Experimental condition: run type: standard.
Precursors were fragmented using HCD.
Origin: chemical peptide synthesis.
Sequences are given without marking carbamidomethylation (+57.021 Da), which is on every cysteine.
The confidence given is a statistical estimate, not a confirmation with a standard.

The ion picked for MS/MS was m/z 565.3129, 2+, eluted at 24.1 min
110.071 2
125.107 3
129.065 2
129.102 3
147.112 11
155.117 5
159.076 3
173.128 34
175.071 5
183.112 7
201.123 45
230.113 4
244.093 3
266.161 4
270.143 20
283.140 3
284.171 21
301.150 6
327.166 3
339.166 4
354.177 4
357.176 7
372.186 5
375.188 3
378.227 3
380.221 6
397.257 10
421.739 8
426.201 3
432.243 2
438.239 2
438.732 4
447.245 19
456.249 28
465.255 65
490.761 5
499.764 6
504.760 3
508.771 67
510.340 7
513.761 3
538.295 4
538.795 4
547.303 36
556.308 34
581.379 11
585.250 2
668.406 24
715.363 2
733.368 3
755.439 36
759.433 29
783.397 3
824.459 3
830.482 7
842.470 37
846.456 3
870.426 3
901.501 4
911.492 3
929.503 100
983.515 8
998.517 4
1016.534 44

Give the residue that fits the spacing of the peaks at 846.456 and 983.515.
Here the gap is 137.059, a match for histidine (H) with its residue mass of 137.059.

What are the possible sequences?
LSSSSSALLHK 99%

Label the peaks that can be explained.
147.112 y1, 284.171 y2, 397.257 y3, 510.340 y4, 581.379 y5, 668.406 y6, 755.439 y7, 378.227 y7^2+, 842.470 y8, 421.739 y8^2+, 929.503 y9, 465.255 y9^2+, 1016.534 y10, 508.771 y10^2+, 201.123 b2, 375.188 b4, 733.368 b8, 846.456 b9, 983.515 b10, 129.102 y1-H2O, 266.161 y2-H2O, 824.459 y8-H2O, 911.492 y9-H2O, 456.249 y9-H2O^2+, 998.517 y10-H2O, 499.764 y10-H2O^2+, 183.112 b2-H2O, 270.143 b3-H2O, 357.176 b4-H2O, 715.363 b8-H2O, 173.128 a2, 556.308 precursor-H2O^2+, 159.076 internal SA, 175.071 internal SS, 110.071 H immonium

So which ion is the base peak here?
m/z 929.503 = y9; the last 9 residues (SSSSALLHK), charge 1+.

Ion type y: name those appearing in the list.
y1, y2, y3, y4, y5, y6, y7, y8, y9 and y10.

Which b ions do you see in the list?
b2, b4, b8, b9 and b10.